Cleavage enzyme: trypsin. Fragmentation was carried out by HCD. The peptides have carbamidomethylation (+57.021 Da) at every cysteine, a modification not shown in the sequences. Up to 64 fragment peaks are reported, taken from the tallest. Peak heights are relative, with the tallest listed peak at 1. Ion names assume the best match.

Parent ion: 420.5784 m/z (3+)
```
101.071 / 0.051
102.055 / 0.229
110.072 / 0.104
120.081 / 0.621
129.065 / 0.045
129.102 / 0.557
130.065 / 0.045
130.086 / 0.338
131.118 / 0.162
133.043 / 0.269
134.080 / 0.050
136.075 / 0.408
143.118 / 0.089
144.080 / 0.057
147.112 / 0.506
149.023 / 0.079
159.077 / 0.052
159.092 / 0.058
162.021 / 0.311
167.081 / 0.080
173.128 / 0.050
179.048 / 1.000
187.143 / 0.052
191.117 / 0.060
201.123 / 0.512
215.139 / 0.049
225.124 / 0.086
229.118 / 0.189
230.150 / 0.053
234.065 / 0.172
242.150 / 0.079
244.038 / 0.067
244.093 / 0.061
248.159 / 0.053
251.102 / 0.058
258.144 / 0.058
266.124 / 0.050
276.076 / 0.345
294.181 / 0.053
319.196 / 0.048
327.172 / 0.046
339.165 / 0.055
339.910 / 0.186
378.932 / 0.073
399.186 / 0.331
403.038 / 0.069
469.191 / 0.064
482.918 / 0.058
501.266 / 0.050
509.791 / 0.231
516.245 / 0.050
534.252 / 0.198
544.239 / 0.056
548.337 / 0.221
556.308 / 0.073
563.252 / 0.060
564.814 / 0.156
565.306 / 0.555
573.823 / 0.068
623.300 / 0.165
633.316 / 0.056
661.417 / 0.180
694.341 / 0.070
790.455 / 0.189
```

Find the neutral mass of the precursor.
(m/z − 1.00728) × 3 = 1258.713 Da.

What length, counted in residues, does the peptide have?
11 residues.

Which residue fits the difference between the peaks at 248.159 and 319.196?
Gap of 71.037 observed, consistent with residue mass 71.037 for alanine (A).

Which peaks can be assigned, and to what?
{"147.112": "y1 +K", "248.159": "y2 +T", "319.196": "y3 +A", "548.337": "y5 +KT", "661.417": "y6 +L", "790.455": "y7 +E", "509.791": "y9(2+) +DL", "573.823": "y10(2+) +Q", "242.150": "b2 +LQ", "129.102": "y1-H2O", "130.086": "y1-NH3", "230.150": "y2-H2O", "564.814": "y10-H2O(2+)", "565.306": "y10-NH3(2+)", "225.124": "b2-NH3", "339.165": "b3-H2O", "101.071": "imm(Q)", "102.055": "imm(E)"}

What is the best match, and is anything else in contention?
LQDLELKTATK
Confidence in the match: 0.99
Lower-ranked matches: -

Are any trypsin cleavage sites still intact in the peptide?
1, located after K7.